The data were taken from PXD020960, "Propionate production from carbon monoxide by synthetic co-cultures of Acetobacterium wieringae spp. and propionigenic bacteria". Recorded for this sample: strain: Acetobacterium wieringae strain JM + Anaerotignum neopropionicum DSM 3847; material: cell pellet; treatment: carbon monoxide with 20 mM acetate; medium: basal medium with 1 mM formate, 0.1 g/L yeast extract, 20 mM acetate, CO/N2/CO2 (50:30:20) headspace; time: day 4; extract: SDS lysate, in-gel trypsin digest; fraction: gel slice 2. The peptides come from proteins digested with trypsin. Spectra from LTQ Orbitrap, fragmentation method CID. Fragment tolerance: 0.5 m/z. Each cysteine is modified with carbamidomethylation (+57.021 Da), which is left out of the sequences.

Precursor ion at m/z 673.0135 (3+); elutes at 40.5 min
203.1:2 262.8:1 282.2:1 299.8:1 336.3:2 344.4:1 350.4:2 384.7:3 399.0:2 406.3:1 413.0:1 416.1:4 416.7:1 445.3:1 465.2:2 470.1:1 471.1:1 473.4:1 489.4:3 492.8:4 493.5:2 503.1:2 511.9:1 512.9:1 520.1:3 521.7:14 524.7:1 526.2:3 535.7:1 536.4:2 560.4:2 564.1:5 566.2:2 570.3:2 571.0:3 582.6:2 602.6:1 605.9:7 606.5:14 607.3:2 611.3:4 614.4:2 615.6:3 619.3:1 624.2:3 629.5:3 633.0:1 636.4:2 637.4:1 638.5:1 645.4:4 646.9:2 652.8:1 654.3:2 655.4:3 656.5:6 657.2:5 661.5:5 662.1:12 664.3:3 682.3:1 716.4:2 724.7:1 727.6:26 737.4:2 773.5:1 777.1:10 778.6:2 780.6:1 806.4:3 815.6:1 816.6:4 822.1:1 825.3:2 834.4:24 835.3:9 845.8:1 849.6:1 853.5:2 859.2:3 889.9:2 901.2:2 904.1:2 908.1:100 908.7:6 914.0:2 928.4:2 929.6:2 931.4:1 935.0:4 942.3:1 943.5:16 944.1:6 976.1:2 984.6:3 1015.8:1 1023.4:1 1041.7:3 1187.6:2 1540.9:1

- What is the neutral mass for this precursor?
  Applying (m/z − 1.00728) × 3 yields 2016.019 Da.

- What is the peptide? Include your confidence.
  1. MAFDVIEAVGPGGHFLTQK, 99%

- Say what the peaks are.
  - y4, 489.4
- y9, 984.6
- y9^2, 492.8
- y10, 1041.7
- y10^2, 521.7
- y11^2, 571.0
- y12^2, 606.5
- y14^2, 727.6
- y15^2, 777.1
- y16^2, 834.4
- y17^2, 908.1
- y18^2, 943.5
- y18^3, 629.5
- b5, 564.1
- b7, 806.4
- y13-H2O^2, 662.1

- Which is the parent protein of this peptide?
  Methyltransferase (mtgB, A0A5D0WHW4, Acetobacterium wieringae), residues 386 to 404.

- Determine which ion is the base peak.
  The peak at m/z 908.1 is the ion y17^2, which here means the last 17 residues (FDVIEAVGPGGHFLTQK), charge 2+.